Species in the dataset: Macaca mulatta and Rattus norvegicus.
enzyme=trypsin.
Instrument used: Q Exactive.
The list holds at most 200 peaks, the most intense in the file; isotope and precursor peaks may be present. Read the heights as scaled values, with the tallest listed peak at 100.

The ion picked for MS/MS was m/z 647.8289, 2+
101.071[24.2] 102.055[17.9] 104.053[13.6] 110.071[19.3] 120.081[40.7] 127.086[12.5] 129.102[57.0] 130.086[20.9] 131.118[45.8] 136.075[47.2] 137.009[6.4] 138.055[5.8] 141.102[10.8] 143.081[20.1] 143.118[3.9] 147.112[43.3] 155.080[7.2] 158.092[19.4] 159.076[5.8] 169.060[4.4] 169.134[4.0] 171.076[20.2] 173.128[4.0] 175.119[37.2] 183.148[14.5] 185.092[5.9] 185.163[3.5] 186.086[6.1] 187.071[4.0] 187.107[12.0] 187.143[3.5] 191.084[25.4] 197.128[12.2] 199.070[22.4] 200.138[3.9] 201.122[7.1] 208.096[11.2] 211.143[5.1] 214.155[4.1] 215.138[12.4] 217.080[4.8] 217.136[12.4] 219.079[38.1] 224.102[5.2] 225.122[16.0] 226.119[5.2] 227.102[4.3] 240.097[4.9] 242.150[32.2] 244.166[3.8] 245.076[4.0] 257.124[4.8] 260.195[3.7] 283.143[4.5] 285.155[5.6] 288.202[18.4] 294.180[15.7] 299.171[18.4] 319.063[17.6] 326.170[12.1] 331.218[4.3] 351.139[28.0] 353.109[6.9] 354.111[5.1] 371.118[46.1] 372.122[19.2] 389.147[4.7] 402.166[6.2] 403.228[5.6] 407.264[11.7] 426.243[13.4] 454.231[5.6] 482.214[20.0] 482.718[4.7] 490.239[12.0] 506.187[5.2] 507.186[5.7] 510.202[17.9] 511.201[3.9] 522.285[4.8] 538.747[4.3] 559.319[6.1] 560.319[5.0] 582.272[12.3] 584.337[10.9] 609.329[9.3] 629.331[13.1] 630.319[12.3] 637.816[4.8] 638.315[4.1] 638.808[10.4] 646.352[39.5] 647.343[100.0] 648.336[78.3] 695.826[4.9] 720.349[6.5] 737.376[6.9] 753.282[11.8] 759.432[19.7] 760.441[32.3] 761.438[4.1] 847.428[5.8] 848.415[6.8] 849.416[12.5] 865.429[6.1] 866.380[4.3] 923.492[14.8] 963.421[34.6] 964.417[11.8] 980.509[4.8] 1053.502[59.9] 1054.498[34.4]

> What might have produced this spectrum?
LQGMQQSDLFK
ID confidence: 99%

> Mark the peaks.
imm Q 101.071
imm M 104.053
imm F 120.081
y1-H2O 129.102
y1-NH3 130.086
y1 147.112
a2 214.155
b2-NH3 225.122
b2 242.150
y2 294.180
b3 299.171
y3 407.264
y8-NH3^2 490.239
y4 522.285
y10-H2O^2 582.272
y5 609.329
precursor-H2O^2 638.808
y6-NH3 720.349
y6 737.376
y7-H2O 847.428
y7-NH3 848.415
y7 865.429
y9 1053.502
y9 M+1 1054.498

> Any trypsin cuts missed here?
There are none.

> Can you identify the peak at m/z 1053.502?
Assignment for m/z 1053.502: y9, i.e. the last 9 residues (GMQQSDLFK), charge 1+.

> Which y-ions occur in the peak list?
y1, y2, y3, y4, y5, y6, y7 and y9.